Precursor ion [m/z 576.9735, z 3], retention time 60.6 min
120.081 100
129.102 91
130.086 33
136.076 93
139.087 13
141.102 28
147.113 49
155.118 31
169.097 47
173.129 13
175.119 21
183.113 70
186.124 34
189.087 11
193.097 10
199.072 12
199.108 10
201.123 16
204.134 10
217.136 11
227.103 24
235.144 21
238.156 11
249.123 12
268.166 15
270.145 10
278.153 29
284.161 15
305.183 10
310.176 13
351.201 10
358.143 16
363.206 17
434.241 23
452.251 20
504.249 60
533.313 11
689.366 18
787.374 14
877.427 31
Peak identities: 147.11 = y1 +K; 278.15 = y2 +M; 504.25 = y4 +PE; 689.37 = y6 +GK; 877.43 = y8 +GM; 183.11 = b2 +[+26.0157]-VG; 284.16 = b3 +T; 452.25 = b5 +PA; 129.10 = y1-H2O; 130.09 = y1-NH3; 363.21 = b4-H2O; 434.24 = b5-H2O; 533.31 = b6-H2O; 155.12 = a2; 268.17 = int PAV; 270.15 = int TPA; 358.14 = int PEM
Sequences that fit:
1. [+26.0157]-VGTPAVTSLGMGKPEMK [90%]
Mods: an acetaldehyde adduct on the N-terminus
Theoretical neutral mass: 1727.8950 Da
Precursor error: +2.1 ppm
Backbone bonds with an ion: 8 of 16
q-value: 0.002
Order not fixed by the main ion series: V1-G2, P4-A5, V6-L9, G10-M11, G12-K13, P14-E15

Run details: Sample organism: Treponema denticola ATCC 35405. The sample was digested using trypsin. Instrument: Q Exactive (fragmentation by HCD).